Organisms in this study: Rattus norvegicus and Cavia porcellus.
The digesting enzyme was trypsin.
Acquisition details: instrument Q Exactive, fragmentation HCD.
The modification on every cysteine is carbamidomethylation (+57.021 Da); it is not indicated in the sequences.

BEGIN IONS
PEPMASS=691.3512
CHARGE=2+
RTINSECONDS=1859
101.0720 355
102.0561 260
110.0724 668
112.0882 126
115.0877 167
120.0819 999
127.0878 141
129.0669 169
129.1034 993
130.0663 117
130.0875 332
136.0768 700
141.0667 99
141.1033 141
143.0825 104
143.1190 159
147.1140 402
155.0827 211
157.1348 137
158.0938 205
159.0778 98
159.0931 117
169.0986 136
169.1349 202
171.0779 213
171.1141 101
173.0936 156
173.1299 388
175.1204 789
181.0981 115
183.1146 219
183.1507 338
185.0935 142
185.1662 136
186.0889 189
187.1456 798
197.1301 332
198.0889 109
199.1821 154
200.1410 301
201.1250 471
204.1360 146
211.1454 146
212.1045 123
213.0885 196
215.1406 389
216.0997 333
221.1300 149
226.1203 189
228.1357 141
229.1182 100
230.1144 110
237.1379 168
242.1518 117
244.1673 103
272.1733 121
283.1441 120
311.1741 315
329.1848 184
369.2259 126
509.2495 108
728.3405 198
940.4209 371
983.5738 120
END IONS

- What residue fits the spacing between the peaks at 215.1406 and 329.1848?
  Peak-to-peak difference 114.0442; matches asparagine (N), residue mass 114.0429.

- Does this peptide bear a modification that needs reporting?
  No, there is none to report.

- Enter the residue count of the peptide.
  11 amino acid residues.

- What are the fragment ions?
  102.0561: immonium E, 112.0882: immonium R-NH3, 120.0819: immonium F, 136.0768: immonium Y, 158.0938: y1-NH3, 175.1204: y1, 187.1456: a2, 197.1301: b2-H2O, 215.1406: b2, 311.1741: b3-H2O, 329.1848: b3, 728.3405: y5, 940.4209: y7

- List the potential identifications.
  1. ITNIPDEYFNR | 99%

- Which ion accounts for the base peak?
  Ion immonium F is the peak at m/z 120.0819: the immonium ion of phenylalanine.

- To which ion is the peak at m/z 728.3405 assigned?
  The peak at m/z 728.3405 is the ion y5, which here means the last 5 residues (EYFNR), charge 1+.

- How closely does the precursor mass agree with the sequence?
  The error is +14.8 ppm relative to the theoretical m/z of 691.3410.

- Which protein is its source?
  Lumican (Lum, P51886, Rattus norvegicus), residues 217 to 227.